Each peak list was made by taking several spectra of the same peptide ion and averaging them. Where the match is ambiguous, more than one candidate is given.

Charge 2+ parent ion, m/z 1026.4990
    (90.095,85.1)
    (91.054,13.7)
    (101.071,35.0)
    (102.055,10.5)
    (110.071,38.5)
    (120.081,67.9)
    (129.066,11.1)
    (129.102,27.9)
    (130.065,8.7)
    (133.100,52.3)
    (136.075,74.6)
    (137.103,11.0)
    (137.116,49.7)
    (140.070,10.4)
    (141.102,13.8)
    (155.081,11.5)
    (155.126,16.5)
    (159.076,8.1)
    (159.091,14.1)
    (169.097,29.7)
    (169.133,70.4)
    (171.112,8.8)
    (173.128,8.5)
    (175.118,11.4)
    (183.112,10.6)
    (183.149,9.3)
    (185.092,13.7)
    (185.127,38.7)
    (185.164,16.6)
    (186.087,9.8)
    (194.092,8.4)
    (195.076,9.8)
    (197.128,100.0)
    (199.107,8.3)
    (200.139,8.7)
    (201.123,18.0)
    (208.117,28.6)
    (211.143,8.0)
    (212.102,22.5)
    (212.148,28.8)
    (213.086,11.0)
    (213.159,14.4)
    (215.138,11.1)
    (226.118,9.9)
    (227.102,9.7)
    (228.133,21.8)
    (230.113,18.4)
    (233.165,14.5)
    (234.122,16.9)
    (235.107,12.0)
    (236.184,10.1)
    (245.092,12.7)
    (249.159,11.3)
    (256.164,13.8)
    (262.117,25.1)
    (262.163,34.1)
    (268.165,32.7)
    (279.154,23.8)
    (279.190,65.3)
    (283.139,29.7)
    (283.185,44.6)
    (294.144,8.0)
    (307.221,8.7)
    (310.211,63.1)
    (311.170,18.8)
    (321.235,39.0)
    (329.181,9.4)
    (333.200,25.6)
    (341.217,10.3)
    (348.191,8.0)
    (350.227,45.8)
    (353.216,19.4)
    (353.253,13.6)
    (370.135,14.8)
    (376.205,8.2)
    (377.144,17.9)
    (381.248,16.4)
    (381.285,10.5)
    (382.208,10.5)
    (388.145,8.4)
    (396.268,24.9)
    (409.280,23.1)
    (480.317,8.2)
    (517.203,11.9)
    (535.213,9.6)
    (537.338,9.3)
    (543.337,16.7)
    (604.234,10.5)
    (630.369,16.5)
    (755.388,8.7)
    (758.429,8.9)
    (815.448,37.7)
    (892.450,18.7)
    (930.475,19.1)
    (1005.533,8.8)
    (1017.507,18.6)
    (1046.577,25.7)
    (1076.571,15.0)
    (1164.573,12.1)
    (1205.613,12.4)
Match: NFDIDELEALHQELEAR(+10)
Estimated probability: 90%
Could also be: -
Share of listed intensity explained: 16%
Organism: Escherichia coli
Peaks accounted for:
y1	185.127
y2	256.164
y6	755.388
y7	892.450
y8	1005.533
y9	1076.571
y10	1205.613
b2	262.117
b3	377.144
b2-17	245.092
a2	234.122
imm Q	101.071
imm E	102.055
imm H	110.071
imm F	120.081

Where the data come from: The sample is from Escherichia coli. Fragmentation by HCD.